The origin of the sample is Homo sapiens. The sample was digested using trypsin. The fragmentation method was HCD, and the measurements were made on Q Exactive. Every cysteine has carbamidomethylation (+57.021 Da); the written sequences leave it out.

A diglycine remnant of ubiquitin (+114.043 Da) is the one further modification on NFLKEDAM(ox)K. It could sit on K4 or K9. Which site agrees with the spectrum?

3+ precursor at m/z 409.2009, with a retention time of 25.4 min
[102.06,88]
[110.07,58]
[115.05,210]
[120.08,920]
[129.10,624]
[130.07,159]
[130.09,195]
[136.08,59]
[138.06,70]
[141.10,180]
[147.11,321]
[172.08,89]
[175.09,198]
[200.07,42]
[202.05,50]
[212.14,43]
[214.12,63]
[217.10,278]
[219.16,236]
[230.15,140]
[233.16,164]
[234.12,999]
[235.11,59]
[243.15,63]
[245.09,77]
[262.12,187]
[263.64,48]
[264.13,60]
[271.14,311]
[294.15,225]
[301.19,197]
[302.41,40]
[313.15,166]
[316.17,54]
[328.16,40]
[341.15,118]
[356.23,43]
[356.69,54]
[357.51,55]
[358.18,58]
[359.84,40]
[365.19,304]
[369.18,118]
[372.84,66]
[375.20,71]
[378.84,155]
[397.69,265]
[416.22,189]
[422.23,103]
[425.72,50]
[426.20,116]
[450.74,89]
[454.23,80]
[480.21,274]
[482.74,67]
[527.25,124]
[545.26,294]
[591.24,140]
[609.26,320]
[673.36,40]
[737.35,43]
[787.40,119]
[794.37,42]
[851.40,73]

Localized to K4: NFLK(gg)EDAM(ox)K. The evidence from y1 at 147.11, y4 at 480.21 and y5 at 609.26 fits K4 and not K9.

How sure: almost certain, 99%
Ion assignments:
mz,ion
102.06,E immonium
120.08,F immonium
129.10,y1-H2O
130.09,y1-NH3
147.11,y1
230.15,y2-CH4SO
234.12,a2
245.09,b2-NH3
262.12,b2
294.15,y2
301.19,y3-CH4SO
356.23,internal LK(gg)
358.18,b3-NH3
365.19,y3
375.20,b3
416.22,y4-CH4SO
426.20,y6++
450.74,y7-CH4SO++
480.21,y4
482.74,y7++
545.26,y5-CH4SO
591.24,y5-H2O
609.26,y5
787.40,y6-CH4SO
851.40,y6